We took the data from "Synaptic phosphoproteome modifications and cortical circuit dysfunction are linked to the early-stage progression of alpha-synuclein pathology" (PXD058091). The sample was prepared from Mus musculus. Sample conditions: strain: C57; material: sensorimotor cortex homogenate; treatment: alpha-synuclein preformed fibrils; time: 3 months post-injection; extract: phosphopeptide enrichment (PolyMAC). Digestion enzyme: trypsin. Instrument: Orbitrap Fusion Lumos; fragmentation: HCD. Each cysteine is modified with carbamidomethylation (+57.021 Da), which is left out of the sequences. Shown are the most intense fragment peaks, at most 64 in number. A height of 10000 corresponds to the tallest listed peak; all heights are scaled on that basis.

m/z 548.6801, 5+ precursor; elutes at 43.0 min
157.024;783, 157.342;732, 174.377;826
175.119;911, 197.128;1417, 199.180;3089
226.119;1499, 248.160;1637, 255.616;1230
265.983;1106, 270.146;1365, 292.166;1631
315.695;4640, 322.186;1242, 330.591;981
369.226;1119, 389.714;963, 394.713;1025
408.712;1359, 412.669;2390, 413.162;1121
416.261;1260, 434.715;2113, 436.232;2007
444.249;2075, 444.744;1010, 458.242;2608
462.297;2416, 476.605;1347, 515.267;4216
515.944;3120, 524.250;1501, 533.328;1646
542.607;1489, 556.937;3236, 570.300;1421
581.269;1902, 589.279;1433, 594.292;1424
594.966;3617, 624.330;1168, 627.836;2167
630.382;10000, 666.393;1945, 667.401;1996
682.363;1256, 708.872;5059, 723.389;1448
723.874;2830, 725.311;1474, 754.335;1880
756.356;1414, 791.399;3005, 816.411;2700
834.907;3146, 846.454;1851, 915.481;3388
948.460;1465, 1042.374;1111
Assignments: y2+ +TK 248.160, y4+ +TL 462.297, y5+ +A 533.328, y6+ +P 630.382, y6++ 315.695, y8+ +ES 846.454, b7+ 816.411, b7++ 408.712, b8+ +V 915.481, b8++ 458.242, b15++ 834.907, b15+++ 556.937, b16+++ +P 589.279, PAT internal 270.146, ALH internal 322.186, ALHN internal 436.232
Proposed sequence: SKDKEDLVCSAALHNPQESPATLTK
Assignment confidence: 90%
Mods: only the fixed ones
Formula: C115H191N33O42S
Precursor mass error: +3.5 ppm
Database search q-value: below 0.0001
From protein: Reticulon-4 (Rtn4, Q99P72)
Location: 311-335
Species: Mus musculus
Stretches of unproven order: S1-L7, C9-N15, E18-S19, T22-L23, T24-K25